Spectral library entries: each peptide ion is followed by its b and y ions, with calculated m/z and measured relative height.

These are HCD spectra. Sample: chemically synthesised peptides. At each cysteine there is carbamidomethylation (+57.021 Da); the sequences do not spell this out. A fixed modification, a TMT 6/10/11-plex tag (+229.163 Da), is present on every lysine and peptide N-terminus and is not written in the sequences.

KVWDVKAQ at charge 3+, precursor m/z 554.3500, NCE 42
147.08 / 13 <y1>
218.11 / 3 <y2>
294.22 / 33 <b1++>
343.75 / 16 <b2++>
436.79 / 9 <b3++>
494.31 / 100 <b4++>
543.84 / 9 <b5++>
575.37 / 20 <y3>
587.43 / 19 <b1>
674.44 / 27 <y4>
686.50 / 8 <b2>
789.47 / 14 <y5>
872.58 / 3 <b3>
975.55 / 7 <y6>
987.60 / 22 <b4>
1074.61 / 6 <y7>
1086.67 / 5 <b5>

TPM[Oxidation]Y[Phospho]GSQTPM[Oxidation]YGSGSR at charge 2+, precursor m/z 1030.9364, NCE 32
175.12 / 8 <y1>
262.15 / 2 <y2>
319.17 / 7 <y3>
331.22 / 100 <b1>
406.20 / 4 <y4>
463.23 / 12 <y5>
575.31 / 2 <b3>
626.29 / 7 <y6>
818.34 / 1 <b4>
865.83 / 12 <y15++>
870.38 / 20 <y8>
875.36 / 1 <b5>
962.39 / 2 <b6>
971.43 / 7 <y9>
1090.45 / 3 <b7>
1099.48 / 4 <y10>
1186.52 / 2 <y11>
1191.50 / 5 <b8>
1243.54 / 2 <y12>
1486.57 / 1 <y13>
1730.66 / 6 <y15>

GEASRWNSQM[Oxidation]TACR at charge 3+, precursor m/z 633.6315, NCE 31
175.12 / 100 <y1>
365.71 / 59 <b5++>
406.19 / 54 <y3>
416.23 / 38 <b2>
487.27 / 16 <b3>
507.23 / 39 <y4>
515.77 / 25 <b7++>
559.28 / 22 <b8++>
574.30 / 24 <b4>
623.31 / 44 <b9++>
654.27 / 23 <y5>
696.83 / 23 <b10++>
747.35 / 34 <b11++>
782.87 / 65 <b12++>
862.89 / 67 <b13++>
869.36 / 34 <y7>
983.40 / 13 <y8>
1169.48 / 14 <y9>

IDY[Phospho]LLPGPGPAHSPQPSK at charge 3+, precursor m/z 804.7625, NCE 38
280.68 / 2 <y3++>
343.25 / 15 <b1>
376.28 / 23 <y1>
393.24 / 2 <y5++>
436.76 / 1 <y6++>
458.28 / 22 <b2>
463.31 / 4 <y2>
505.29 / 6 <y7++>
560.36 / 100 <y3>
589.33 / 6 <y9++>
666.37 / 14 <y11++>
688.42 / 11 <y4>
694.88 / 4 <y12++>
701.31 / 22 <b3>
743.40 / 32 <y13++>
770.89 / 16 <b12++>
785.47 / 87 <y5>
799.95 / 3 <y14++>
814.39 / 50 <b4>
862.93 / 2 <b14++>
872.50 / 39 <y6>
926.96 / 3 <b15++>
927.48 / 90 <b5>
1009.56 / 6 <y7>
1024.53 / 5 <b6>
1080.60 / 4 <y8>
1081.55 / 22 <b7>
1177.65 / 3 <y9>
1178.61 / 2 <b8>
1234.67 / 2 <y10>
1235.63 / 10 <b9>
1403.72 / 6 <b11>
1485.80 / 2 <y13>

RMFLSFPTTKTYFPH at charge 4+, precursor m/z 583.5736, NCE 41
156.08 / 100 <y1>
193.64 / 2 <b1++>
253.13 / 18 <y2>
259.16 / 1 <b2++>
332.69 / 2 <b3++>
389.24 / 2 <b4++>
432.75 / 10 <b5++>
506.29 / 13 <b6++>
554.81 / 1 <b7++>
556.66 / 10 <b10+++>
590.34 / 13 <b11+++>
605.34 / 3 <b8++>
644.70 / 3 <b12+++>
655.86 / 1 <b9++>
777.46 / 1 <b4>
834.49 / 3 <b10++>
864.50 / 5 <b5>
885.01 / 2 <b11++>
966.54 / 1 <b12++>
1011.56 / 4 <b6>

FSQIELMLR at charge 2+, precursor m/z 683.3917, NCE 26
175.12 / 90 <y1>
288.20 / 7 <y2>
377.24 / 55 <b1>
419.24 / 5 <y3>
464.27 / 14 <b2>
532.33 / 90 <y4>
592.33 / 21 <b3>
661.37 / 23 <y5>
705.41 / 20 <b4>
774.45 / 13 <y6>
834.46 / 100 <b5>
902.51 / 13 <y7>
947.54 / 51 <b6>
989.54 / 56 <y8>
1078.58 / 50 <b7>
1191.66 / 45 <b8>

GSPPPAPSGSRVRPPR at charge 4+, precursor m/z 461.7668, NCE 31
175.12 / 3 <y1>
287.19 / 1 <b1>
369.22 / 5 <y3>
370.22 / 45 <y10+++>
374.22 / 78 <b2>
426.25 / 2 <y12+++>
458.60 / 4 <y13+++>
462.78 / 2 <y8++>
471.28 / 15 <b3>
490.95 / 3 <y14+++>
506.29 / 8 <y9++>
554.82 / 100 <y10++>
590.34 / 26 <y11++>
638.87 / 95 <y12++>
687.39 / 12 <y13++>
736.42 / 11 <b6>